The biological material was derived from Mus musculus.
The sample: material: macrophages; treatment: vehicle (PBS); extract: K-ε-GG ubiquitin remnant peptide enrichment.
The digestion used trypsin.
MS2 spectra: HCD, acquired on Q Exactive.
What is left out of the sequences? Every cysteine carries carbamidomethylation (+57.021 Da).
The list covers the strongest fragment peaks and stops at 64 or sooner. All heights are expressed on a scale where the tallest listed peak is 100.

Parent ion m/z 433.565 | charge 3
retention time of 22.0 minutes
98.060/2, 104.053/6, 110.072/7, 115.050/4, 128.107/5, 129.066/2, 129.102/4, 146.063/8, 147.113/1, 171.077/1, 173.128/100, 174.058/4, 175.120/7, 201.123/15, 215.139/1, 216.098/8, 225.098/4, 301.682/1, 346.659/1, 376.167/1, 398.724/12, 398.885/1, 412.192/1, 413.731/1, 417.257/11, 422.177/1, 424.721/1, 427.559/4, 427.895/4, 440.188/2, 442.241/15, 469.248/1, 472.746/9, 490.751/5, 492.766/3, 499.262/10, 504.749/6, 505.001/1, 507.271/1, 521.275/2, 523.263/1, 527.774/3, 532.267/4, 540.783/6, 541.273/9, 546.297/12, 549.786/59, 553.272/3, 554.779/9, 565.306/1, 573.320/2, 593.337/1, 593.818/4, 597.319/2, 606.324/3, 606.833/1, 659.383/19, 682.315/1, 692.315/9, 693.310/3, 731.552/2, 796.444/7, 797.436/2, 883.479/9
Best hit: SLTNSHLEK[GG]R
Confidence in the match: 99%
Other candidates: none in contention
Molecular formula: C53H91N19O19 | Monoisotopic mass: 1297.6739 Da | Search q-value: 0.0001 | Species: Mus musculus | Observed mass: 1297.673 Da
Identified fragments:
110.072	imm H
173.128	a2
175.120	y1
201.123	b2
215.139	LT internal
216.098	TN internal
225.098	SH internal
398.724	y5^2+
417.257	y2
427.559	p-18^3+
427.895	p-18^3+ M+1
440.188	TNSH internal
442.241	y6^2+
490.751	y7-17^2+
499.262	y7^2+
540.783	y8-18^2+
541.273	y8-17^2+
546.297	y3
549.786	y8^2+
597.319	y9-18^2+
606.324	y9^2+
659.383	y4
796.444	y5
883.479	y6